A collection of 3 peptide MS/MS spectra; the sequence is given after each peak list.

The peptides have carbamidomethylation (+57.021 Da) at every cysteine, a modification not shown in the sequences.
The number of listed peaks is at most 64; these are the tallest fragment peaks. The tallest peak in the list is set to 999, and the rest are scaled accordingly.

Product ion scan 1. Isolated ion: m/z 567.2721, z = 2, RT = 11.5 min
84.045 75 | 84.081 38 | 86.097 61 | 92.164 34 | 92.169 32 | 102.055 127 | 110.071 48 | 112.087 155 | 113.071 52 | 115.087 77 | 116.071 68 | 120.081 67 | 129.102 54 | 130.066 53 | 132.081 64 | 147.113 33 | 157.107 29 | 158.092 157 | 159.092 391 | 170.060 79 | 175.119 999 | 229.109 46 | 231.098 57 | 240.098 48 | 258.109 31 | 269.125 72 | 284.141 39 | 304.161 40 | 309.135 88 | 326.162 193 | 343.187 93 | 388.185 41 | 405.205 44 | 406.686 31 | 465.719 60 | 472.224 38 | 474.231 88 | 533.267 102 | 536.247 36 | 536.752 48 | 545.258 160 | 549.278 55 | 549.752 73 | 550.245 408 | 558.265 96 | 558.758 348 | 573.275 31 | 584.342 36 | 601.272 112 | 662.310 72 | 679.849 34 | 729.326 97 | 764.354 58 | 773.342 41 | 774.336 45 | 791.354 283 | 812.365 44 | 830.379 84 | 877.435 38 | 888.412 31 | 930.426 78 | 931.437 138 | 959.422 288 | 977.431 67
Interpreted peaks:
175.119  y1 +R
304.161  y2 +E
405.205  y3 +T
533.267  y4 +Q
662.310  y5 +E
791.354  y6 +E
474.231  y7++ +R
343.187  b2 +WR
601.272  b4 +EE
729.326  b5 +Q
830.379  b6 +T
959.422  b7 +E
157.107  y1-H2O
158.092  y1-NH3
388.185  y3-NH3
773.342  y6-H2O
930.426  y7-NH3
465.719  y7-NH3++
326.162  b2-NH3
812.365  b6-H2O
406.686  b6-H2O++
573.275  a4
558.265  p-H2O++
558.758  p-NH3++
231.098  internal-TE
240.098  internal-EQ-H2O
258.109  internal-EQ
84.045  imm. E-H2O
102.055  imm. E
112.087  imm. R-NH3
159.092  imm. W
ID: WREEQTER
Estimated confidence: 0.99
Calculated monoisotopic mass: 1132.5261 Da
Backbone bonds with an ion: 7 of 7
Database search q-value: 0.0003
Protein: Clathrin light chain A (Clta, O08585)
Neutral mass: 1132.530 Da
Residues the ladder does not order: none

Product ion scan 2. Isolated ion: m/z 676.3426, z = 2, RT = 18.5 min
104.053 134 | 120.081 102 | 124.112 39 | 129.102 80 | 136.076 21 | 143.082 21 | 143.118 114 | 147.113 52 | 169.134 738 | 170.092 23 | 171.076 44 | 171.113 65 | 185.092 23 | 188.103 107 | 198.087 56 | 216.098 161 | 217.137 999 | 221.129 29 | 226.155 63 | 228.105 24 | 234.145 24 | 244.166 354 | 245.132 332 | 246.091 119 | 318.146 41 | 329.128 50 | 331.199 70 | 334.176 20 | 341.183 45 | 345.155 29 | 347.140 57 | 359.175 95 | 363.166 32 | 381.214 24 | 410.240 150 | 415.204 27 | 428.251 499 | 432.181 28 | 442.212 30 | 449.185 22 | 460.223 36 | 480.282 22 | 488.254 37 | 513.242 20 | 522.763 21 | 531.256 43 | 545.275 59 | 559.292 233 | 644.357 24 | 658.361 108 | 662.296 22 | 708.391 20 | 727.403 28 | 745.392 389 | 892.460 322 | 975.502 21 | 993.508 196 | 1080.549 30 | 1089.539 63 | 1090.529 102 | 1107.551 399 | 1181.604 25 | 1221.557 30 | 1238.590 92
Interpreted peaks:
147.113  y1 +K
244.166  y2 +P
331.199  y3 +S
428.251  y4 +P
559.292  y5 +M
658.361  y6 +V
745.392  y7 +S
892.460  y8 +F
993.508  y9 +T
1107.551  y10 +N
1238.590  y11 +M
245.132  b2 +IM
359.175  b3 +N
460.223  b4 +T
129.102  y1-H2O
226.155  y2-H2O
410.240  y4-H2O
975.502  y9-H2O
488.254  y9-H2O++
1089.539  y10-H2O
1090.529  y10-NH3
545.275  y10-H2O++
1221.557  y11-NH3
442.212  b4-H2O
217.137  a2
185.092  internal-PS
188.103  internal-NT-CO
198.087  internal-NT-H2O
216.098  internal-NT
246.091  internal-MN
318.146  internal-SVM
329.128  internal-MNT-H2O
334.176  internal-FSV
345.155  internal-NTF-H2O
347.140  internal-MNT
363.166  internal-NTF
415.204  internal-SVMP
104.053  imm. M
120.081  imm. F
ID: IMNTFSVMPSPK
Estimated confidence: 0.99
Calculated monoisotopic mass: 1350.6676 Da
Backbone bonds with an ion: 11 of 11
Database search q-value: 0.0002
Neutral mass: 1350.671 Da
Residues the ladder does not order: none

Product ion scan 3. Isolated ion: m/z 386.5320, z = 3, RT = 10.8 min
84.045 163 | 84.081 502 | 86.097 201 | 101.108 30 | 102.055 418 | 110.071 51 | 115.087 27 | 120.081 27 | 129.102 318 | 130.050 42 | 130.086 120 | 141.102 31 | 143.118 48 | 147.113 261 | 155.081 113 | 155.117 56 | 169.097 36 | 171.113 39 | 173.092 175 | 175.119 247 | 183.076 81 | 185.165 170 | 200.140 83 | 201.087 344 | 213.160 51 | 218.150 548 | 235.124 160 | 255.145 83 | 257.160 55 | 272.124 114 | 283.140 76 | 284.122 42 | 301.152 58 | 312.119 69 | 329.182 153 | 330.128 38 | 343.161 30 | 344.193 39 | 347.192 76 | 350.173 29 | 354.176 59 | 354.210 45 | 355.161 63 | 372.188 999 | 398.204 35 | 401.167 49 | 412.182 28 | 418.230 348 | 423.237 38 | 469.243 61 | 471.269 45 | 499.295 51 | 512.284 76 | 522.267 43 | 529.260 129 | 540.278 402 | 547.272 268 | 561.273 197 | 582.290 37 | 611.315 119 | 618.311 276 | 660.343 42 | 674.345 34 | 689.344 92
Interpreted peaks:
147.113  y1 +K
218.150  y2 +A
347.192  y3 +E
418.230  y4 +A
547.272  y5 +E
618.311  y6 +A
689.344  y7 +A
301.152  b3 +KGD
372.188  b4 +A
469.243  b5 +P
235.124  b5++
540.278  b6 +A
611.315  b7 +A
129.102  y1-H2O
130.086  y1-NH3
200.140  y2-H2O
329.182  y3-H2O
529.260  y5-H2O
169.097  b2-NH3
283.140  b3-H2O
284.122  b3-NH3
354.176  b4-H2O
355.161  b4-NH3
522.267  b6-H2O
101.108  a1
344.193  a4
512.284  a6
173.092  internal-AE-CO
183.076  internal-AE-H2O
201.087  internal-AE
272.124  internal-AAE
312.119  internal-EAE-H2O
330.128  internal-EAE
343.161  internal-AAEA
401.167  internal-AEAE
84.045  imm. E-H2O
84.081  imm. K-NH3
102.055  imm. E
ID: KGDAPAAEAEAK
Estimated confidence: 0.99
Calculated monoisotopic mass: 1156.5724 Da
Backbone bonds with an ion: 9 of 11
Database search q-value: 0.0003
Protein: Neuromodulin (Gap43, P06837)
Neutral mass: 1156.574 Da
Residues the ladder does not order: K1-D3

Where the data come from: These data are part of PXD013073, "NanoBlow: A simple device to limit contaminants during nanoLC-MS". Sample origin: Mus musculus. Digestion protease: trypsin. Instrument: Q Exactive; fragmentation: HCD.